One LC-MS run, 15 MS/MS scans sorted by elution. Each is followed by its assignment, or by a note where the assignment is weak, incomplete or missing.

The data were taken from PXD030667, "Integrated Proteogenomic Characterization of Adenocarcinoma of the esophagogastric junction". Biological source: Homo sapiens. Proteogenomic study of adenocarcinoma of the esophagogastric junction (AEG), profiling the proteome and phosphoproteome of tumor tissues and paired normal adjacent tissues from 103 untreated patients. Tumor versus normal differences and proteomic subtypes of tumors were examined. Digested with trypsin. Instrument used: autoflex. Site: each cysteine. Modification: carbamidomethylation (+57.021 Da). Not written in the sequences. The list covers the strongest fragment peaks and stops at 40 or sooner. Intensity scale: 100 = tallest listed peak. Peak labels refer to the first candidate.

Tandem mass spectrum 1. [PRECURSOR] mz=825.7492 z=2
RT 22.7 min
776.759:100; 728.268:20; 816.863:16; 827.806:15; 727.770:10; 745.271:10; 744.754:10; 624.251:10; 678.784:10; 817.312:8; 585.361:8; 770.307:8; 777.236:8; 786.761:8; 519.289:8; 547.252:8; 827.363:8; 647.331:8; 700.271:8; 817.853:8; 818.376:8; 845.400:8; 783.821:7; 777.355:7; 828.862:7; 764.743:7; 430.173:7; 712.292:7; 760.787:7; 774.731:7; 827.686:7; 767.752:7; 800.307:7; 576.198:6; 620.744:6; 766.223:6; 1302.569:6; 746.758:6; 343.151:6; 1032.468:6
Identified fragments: 647.33: y5; 845.40: y7-H3PO4; 776.76: precursor-H3PO4²⁺
Possible sequences:
1) M(+15.99)S(+79.97)S(+79.97)PET(+79.97)DEEIEK	possible, 55%

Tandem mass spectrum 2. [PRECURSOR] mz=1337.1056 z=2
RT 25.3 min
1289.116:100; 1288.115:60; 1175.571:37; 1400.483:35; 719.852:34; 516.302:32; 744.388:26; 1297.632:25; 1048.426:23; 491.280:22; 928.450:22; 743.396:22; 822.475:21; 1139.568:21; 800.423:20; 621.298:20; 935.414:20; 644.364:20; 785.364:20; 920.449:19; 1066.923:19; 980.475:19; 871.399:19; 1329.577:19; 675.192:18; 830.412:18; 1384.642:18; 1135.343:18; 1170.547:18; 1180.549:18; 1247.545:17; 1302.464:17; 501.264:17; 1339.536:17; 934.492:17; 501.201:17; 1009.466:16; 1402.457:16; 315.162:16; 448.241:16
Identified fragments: 934.49: y9; 743.40: b7; 800.42: b8 +G; 830.41: y8-NH3
Possible sequences:
1) GVHIHQAGGS(+79.97)PPASSTSSSSLTNDVAK isolated at M+1	unlikely, 15%
2) GVHIHQAGGSPPASSTSS(+79.97)SSLTNDVAK isolated at M+1	unlikely, 10%
3) GVHIHQAGGSPPASS(+79.97)TSSSSLTNDVAK isolated at M+1	unlikely, 5%
4) GVHIHQAGGSPPAS(+79.97)STSSSSLTNDVAK isolated at M+1	unlikely, 5%
Same sequence; the site is what is uncertain.

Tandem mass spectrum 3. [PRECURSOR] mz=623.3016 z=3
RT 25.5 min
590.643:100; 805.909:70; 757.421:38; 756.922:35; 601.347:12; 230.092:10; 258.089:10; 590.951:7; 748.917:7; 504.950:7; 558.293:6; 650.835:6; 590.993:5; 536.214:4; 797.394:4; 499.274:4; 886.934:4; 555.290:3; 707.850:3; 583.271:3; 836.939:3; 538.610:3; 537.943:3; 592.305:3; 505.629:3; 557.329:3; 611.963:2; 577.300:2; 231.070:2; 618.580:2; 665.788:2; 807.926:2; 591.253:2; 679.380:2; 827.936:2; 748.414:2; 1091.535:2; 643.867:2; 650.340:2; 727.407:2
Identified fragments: 536.21: y4; 650.34: y11²⁺; 707.85: y12²⁺ +D; 805.91: y14²⁺ +PV; 590.95: y15³⁺ +C; 258.09: b2 +PC; 601.35: y11-H3PO4²⁺; 756.92: y14-H3PO4²⁺; 797.39: y14-NH3²⁺; 836.94: y15-H3PO4²⁺; 230.09: a2; 590.64: precursor-H3PO4³⁺; 757.42: y14-H3PO4²⁺ isotope
Possible sequences:
1) PCPVDGRPPISRPPS(+79.97)R	likely, 80%
2) PCPVDGRPPIS(+79.97)RPPSR	unlikely, 10%
Same sequence; the site is what is uncertain.

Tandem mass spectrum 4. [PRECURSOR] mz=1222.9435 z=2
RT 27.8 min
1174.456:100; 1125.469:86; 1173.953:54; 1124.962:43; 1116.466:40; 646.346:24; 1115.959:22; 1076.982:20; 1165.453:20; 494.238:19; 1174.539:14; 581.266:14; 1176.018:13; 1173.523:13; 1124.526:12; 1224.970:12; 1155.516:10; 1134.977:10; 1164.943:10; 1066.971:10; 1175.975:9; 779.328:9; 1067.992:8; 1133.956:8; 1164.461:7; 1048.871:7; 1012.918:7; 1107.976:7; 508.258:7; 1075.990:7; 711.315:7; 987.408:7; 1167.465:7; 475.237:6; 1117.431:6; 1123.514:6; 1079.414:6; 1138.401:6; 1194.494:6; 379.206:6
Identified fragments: 646.35: y5; 987.41: y8 +SSS(+79.97); 379.21: b3 +IHQ; 494.24: b4 +D; 581.27: b5 +S; 1048.87: y18-H3PO4²⁺; 1117.43: y19-H3PO4²⁺; 779.33: b7-H3PO4; 1173.95: precursor-H3PO4²⁺; 1174.46: precursor-H3PO4²⁺ isotope
Possible sequences:
1) IHQDSES(+79.97)GDELS(+79.97)SSS(+79.97)TEQIR	unlikely, 35%
2) IHQDSES(+79.97)GDELS(+79.97)S(+79.97)SSTEQIR	unlikely, 15%
3) IHQDSES(+79.97)GDELS(+79.97)SS(+79.97)STEQIR	unlikely, 10%
Same sequence; the site is what is uncertain.

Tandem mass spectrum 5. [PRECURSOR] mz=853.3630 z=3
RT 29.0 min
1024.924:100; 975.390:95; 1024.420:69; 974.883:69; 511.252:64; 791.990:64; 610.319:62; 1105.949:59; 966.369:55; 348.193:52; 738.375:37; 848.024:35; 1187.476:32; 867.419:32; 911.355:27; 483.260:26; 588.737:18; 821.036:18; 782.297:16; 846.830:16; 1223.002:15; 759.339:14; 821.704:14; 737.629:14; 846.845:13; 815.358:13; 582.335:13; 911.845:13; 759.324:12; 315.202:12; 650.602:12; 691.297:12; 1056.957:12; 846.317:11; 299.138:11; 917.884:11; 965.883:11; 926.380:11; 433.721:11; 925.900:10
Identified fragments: 315.20: y3 +PAK; 588.74: y11²⁺; 782.30: y15²⁺; 974.88: y18²⁺ +QEQ; 1024.42: y19²⁺ +V; 1105.95: y20²⁺ +Y; 1187.48: y21²⁺ +Y; 791.99: y21³⁺; 1223.00: y22²⁺ +A; 348.19: b3 +LAY; 511.25: b4 +Y; 610.32: b5 +V; 738.38: b6 +Q; 867.42: b7 +E; 925.90: y18-H3PO4²⁺; 965.88: y18-H2O²⁺; 966.37: y18-NH3²⁺; 1056.96: y20-H3PO4²⁺; 483.26: a4; 975.39: y18²⁺ isotope; 1024.92: y19²⁺ isotope
Possible sequences:
1) LAYYVQEQDSGQSGS(+79.97)PSHNDPAK	possible, 45%
2) LAYYVQEQDSGQSGSPS(+79.97)HNDPAK	unlikely, 30%
3) LAYYVQEQDSGQS(+79.97)GSPSHNDPAK	unlikely, 10%
Same sequence; the site is what is uncertain.

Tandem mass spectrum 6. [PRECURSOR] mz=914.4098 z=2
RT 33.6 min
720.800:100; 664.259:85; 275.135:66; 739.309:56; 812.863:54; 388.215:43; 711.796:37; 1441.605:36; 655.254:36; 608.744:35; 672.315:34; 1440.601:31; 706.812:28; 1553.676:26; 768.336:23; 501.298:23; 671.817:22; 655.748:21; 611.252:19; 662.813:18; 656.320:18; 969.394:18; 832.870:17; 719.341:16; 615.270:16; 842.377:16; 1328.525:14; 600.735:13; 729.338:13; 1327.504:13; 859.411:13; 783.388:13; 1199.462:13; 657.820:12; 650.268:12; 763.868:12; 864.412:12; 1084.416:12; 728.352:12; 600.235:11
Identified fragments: 275.14: y3 +AGQ; 388.22: y4 +I; 501.30: y5 +L; 859.41: y8 +DDQ; 611.25: b5; 739.31: b6 +Q; 969.39: b8 +TE; 1084.42: b9 +D; 1199.46: b10 +D; 600.24: b10²⁺; 1327.50: b11 +Q; 664.26: b11²⁺; 1440.60: b12 +L; 720.80: b12²⁺; 1553.68: b13 +I; 812.86: b14²⁺ +A; 842.38: y8-NH3; 615.27: b11-H3PO4²⁺; 655.25: b11-H2O²⁺; 655.75: b11-NH3²⁺; 671.82: b12-H3PO4²⁺; 711.80: b12-H2O²⁺; 728.35: b13-H3PO4²⁺; 768.34: b13-H2O²⁺; 763.87: b14-H3PO4²⁺; 832.87: b15-NH3²⁺; 600.74: b10²⁺ isotope; 672.32: b12-H3PO4²⁺ isotope; 1441.61: b12 isotope
Possible sequences:
1) SRTS(+79.97)VQTEDDQLIAGQ	possible, 60%
2) SRT(+79.97)SVQTEDDQLIAGQ	unlikely, 25%
3) S(+79.97)RTSVQTEDDQLIAGQ	unlikely, 10%
Same sequence; the site is what is uncertain.

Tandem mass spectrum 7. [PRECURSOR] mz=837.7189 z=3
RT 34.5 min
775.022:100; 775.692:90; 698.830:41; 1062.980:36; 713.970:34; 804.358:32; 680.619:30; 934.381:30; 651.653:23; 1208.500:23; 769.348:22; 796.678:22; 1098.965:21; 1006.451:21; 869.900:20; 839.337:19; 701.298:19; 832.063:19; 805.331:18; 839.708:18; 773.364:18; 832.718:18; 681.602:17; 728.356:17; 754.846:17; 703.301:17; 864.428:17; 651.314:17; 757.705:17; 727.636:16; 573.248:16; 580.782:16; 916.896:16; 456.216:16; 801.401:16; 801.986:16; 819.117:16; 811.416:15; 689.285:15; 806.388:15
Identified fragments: 698.83: y12²⁺; 869.90: y15²⁺ +NDL; 1006.45: y18²⁺ +DSA; 1062.98: y19²⁺ +L; 773.36: b8; 728.36: b14²⁺; 804.36: y14-NH3²⁺; 832.06: precursor-NH3³⁺
Possible sequences:
1) TSPTLDSANDLPRSPTS(+79.97)PSHLTH	unlikely, 15%
2) TSPTLDSANDLPRS(+79.97)PTSPSHLTH	unlikely, 10%
3) TSPTLDSANDLPRSPTSPS(+79.97)HLTH	unlikely, 10%
Same sequence; the site is what is uncertain.

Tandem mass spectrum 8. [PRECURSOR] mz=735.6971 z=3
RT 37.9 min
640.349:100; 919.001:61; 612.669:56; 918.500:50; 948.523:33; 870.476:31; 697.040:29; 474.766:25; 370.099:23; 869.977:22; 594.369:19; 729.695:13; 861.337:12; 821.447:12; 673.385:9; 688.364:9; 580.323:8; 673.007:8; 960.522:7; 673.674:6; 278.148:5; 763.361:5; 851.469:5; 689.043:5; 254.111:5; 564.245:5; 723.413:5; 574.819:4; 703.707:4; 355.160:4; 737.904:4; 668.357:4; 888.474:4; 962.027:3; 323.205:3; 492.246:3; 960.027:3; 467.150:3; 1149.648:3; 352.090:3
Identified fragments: 948.52: b8; 564.25: y10-NH3²⁺; 729.70: precursor-H2O³⁺
Possible sequences:
1) YQVLLSLMLSS(+79.97)QTKDQVTA	unlikely, 10%
2) YQVLLSLMLS(+79.97)SQTKDQVTA	unlikely, 5%
3) YQVLLSLMLSSQT(+79.97)KDQVTA	unlikely, 5%
4) YQVLLSLMLSSQTKDQVT(+79.97)A	unlikely, 5%
Same sequence; the site is what is uncertain.

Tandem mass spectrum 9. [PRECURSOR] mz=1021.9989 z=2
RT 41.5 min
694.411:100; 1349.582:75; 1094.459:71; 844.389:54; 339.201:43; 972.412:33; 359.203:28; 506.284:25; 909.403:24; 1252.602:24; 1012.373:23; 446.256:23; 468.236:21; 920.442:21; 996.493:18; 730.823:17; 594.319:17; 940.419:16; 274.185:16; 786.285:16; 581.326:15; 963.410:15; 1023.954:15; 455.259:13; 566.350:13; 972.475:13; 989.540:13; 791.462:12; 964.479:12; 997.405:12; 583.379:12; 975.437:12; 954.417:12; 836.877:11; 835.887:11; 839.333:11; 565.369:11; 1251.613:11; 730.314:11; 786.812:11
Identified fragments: 359.20: y3 +PSR; 839.33: y7; 997.41: y9 +GT; 1094.46: y10 +P; 1349.58: y13 +PGT; 844.39: y16²⁺ +PLQ; 566.35: b5; 694.41: b6 +Q; 791.46: b7 +P; 1251.61: y13-H3PO4; 730.31: y14-H2O²⁺; 339.20: int. PLQ; 594.32: int. PLQPGT
Possible sequences:
1) ILEPLQPGTPGTQGQS(+79.97)PSR	probable, 90%
Bond coverage: 8 of 18; Cleavage: one end was not made by the enzyme; Stretches of unproven order: I1-E3, P4-L5, G8-T9, G11-T12, Q13-S16, P17-R19

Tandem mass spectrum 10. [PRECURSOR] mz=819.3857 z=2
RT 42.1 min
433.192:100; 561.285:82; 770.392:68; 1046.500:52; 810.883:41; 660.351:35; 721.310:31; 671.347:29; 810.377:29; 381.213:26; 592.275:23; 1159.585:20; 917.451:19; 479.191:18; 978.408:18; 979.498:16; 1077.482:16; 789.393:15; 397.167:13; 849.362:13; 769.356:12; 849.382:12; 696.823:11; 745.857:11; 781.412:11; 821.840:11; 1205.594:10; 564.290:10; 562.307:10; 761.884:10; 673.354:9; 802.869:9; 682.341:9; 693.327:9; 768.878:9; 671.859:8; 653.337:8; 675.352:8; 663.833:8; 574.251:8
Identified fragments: 433.19: y4; 561.29: y5 +K; 660.35: y6 +V; 789.39: y7 +E; 917.45: y8 +Q; 1046.50: y9 +E; 1159.59: y10 +L; 768.88: y13²⁺ +PS(+79.97)L; 479.19: b4; 592.28: b5 +L; 721.31: b6 +E; 849.38: b7 +Q; 978.41: b8 +E; 1077.48: b9 +V; 1205.59: b10 +K; 745.86: b13²⁺ +PST; 671.35: y12-H3PO4²⁺; 381.21: b4-H3PO4; 979.50: b9-H3PO4; 770.39: precursor-H3PO4²⁺; 810.38: precursor-H2O²⁺; 810.88: precursor-NH3²⁺
Possible sequences:
1) TPS(+79.97)LLEQEVKPSTE	likely, 65%
2) T(+79.97)PSLLEQEVKPSTE	unlikely, 35%
Same sequence; the site is what is uncertain.

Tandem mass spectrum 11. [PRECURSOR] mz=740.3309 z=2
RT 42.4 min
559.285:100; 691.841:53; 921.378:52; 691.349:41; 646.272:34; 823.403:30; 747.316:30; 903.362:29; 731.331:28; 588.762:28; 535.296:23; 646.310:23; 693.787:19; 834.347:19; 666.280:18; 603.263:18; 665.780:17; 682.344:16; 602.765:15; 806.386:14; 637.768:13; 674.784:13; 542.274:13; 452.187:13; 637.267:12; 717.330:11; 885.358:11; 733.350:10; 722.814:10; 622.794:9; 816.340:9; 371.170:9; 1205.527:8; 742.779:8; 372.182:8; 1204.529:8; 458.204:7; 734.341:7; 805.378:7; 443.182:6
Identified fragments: 559.29: y5; 646.31: y6 +S; 733.35: y7 +S; 747.32: b6; 834.35: b7 +S; 921.38: b8 +S; 602.77: b10²⁺ +PW; 646.27: b11²⁺ +S; 674.78: b12²⁺ +G; 535.30: b5-H3PO4; 816.34: b7-H2O; 823.40: b8-H3PO4; 903.36: b8-H2O; 452.19: b8-H2O²⁺; 637.27: b11-H2O²⁺; 637.77: b11-NH3²⁺; 665.78: b12-H2O²⁺; 666.28: b12-NH3²⁺; 691.35: precursor-H3PO4²⁺; 731.33: precursor-H2O²⁺; 371.17: int. SPW; 458.20: int. SSPW; 603.26: b10²⁺ isotope
Possible sequences:
1) HKSS(+79.97)LNSSPWSGL	possible, 55%
2) HKS(+79.97)SLNSSPWSGL	possible, 40%
Same sequence; the site is what is uncertain.

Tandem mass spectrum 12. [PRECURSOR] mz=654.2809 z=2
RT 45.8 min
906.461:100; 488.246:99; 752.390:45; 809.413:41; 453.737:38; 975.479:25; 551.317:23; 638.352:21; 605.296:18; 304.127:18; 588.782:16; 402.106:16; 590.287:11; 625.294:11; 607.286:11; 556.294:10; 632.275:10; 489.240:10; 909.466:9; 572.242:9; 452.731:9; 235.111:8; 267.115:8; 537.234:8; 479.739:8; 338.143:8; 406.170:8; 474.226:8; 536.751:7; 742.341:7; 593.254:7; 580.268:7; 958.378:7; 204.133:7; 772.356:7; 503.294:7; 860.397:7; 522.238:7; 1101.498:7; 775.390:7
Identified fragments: 204.13: y2 +GK; 551.32: y5 +SLF; 638.35: y6 +S; 752.39: y7 +N; 809.41: y8 +G; 906.46: y9 +P; 453.74: y9²⁺; 537.23: y10²⁺ +S(+79.97); 235.11: b2 +SF; 402.11: b3 +S(+79.97); 975.48: y10-H3PO4; 488.25: y10-H3PO4²⁺; 304.13: b3-H3PO4; 572.24: b6-H3PO4; 605.30: precursor-H3PO4²⁺
Possible sequences:
1) SFS(+79.97)PGNSSLFGK	confident, 99%
Bond coverage: 7 of 11; Cleavage: one end was not made by the enzyme; Stretches of unproven order: S1-F2, S8-F10, G11-K12

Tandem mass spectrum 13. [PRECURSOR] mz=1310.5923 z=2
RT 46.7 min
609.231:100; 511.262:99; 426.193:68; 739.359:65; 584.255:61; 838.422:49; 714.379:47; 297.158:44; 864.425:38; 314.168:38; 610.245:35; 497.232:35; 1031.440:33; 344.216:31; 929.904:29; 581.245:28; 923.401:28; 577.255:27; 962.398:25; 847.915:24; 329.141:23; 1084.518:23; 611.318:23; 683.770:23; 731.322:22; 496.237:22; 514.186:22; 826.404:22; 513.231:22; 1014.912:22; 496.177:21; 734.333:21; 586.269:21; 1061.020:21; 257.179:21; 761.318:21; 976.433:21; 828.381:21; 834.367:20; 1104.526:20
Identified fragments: 609.23: b5; 962.40: b8 +PQQ; 1031.44: b20²⁺; 511.26: b5-H3PO4; 864.43: b8-H3PO4; 734.33: b15-H3PO4²⁺; 581.25: a5; 297.16: int. PQA; 314.17: int. EAI; 497.23: int. PQAEA
Possible sequences:
1) RVS(+79.97)GEPQQSGDGSLSPQAEAIEVAAG	possible, 55%

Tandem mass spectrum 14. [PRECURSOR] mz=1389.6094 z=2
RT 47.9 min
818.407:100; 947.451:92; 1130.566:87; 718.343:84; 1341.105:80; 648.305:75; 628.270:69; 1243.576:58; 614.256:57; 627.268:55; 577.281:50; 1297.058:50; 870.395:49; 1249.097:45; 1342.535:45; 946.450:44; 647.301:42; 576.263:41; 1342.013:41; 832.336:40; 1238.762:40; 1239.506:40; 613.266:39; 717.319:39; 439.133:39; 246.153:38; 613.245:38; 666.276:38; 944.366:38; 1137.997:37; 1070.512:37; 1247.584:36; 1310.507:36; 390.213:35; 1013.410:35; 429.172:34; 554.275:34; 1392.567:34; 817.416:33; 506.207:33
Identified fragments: 390.21: y4; 576.26: y6 +GE; 647.30: y7 +A; 718.34: y8 +A; 817.42: y9 +V; 946.45: y10 +E; 1130.57: y12 +AI; 627.27: b6; 1247.58: y26-H3PO4²⁺; 666.28: b7-H2O
Possible sequences:
1) GEPQQSGDGSLS(+79.97)PQAEAIEVAAGESAGR	likely, 80%
2) GEPQQSGDGS(+79.97)LSPQAEAIEVAAGESAGR	unlikely, 10%
Same sequence; the site is what is uncertain.

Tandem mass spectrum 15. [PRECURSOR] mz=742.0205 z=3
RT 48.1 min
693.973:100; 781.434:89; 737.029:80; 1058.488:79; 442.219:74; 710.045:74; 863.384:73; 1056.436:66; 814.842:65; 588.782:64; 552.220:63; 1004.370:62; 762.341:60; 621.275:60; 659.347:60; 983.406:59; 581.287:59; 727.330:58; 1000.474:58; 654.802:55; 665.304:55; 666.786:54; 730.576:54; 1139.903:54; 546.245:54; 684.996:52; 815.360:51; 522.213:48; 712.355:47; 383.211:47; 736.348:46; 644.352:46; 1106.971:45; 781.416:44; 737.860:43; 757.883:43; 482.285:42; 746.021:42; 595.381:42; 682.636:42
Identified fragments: 383.21: y3 +AHR; 482.29: y4 +V; 781.43: y7 +EGL; 522.21: b4; 552.22: b9²⁺; 815.36: b14²⁺; 737.86: b13-H3PO4²⁺; 863.38: b15-NH3²⁺; 736.35: precursor-NH3³⁺
Possible sequences:
1) PSRT(+79.97)PEEEPLNLEGLVAHR	unlikely, 35%
2) PS(+79.97)RTPEEEPLNLEGLVAHR	unlikely, 20%
Same sequence; the site is what is uncertain.